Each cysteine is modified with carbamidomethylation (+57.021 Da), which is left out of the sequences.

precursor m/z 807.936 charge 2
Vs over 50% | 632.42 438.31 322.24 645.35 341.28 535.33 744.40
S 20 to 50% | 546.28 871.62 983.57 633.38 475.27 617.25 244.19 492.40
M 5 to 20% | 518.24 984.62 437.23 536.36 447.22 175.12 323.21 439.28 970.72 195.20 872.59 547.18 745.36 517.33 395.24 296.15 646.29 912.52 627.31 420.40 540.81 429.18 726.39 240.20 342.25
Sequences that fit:
1. YSSHAVVPAAPPPPPK - near certain
Mods: none; Monoisotopic mass: 1613.8566 Da; From protein: Uncharacterized protein (CHLRE_13g569700v5, A0A2K3CZL3); Protein positions: 634-649; Taxon: Chlamydomonas reinhardtii; Neutral mass: 1613.857 Da; Residues whose order the peaks leave open: Y1-H4, P8-A9, P15-K16
Assigned peaks:
244.19  y2
341.28  y3
438.31  y4
439.28  y4 isotope
447.22  a4
475.27  b4
492.40  b10++
517.33  y5-H2O
518.24  a5
535.33  y5
536.36  y5 isotope
540.81  b11++
546.28  b5
547.18  b5 isotope
617.25  a6
627.31  b6-H2O
632.42  y6
633.38  y6 isotope
645.35  b6
646.29  b6 isotope
726.39  b7-H2O
744.40  b7
745.36  b7 isotope
871.62  y9
872.59  y9 isotope
912.52  b9
970.72  y10
983.57  b10
984.62  b10 isotope

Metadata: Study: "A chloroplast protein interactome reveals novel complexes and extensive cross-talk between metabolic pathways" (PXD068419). Sampled organism(s): Chlamydomonas reinhardtii. Recorded for this sample: material: cells; genotype: expressing Venus-3xFLAG-tagged chloroplast protein; treatment: anti-FLAG affinity purification; medium: TP medium, air bubbling, 150 umol photons m-2 s-1 light; extract: FLAG pull-down eluate, in-gel tryptic digest. Digestion of the proteins employed trypsin. Instrument | Orbitrap Fusion Lumos. Low-resolution MS/MS; allow 0.5 m/z on fragment masses.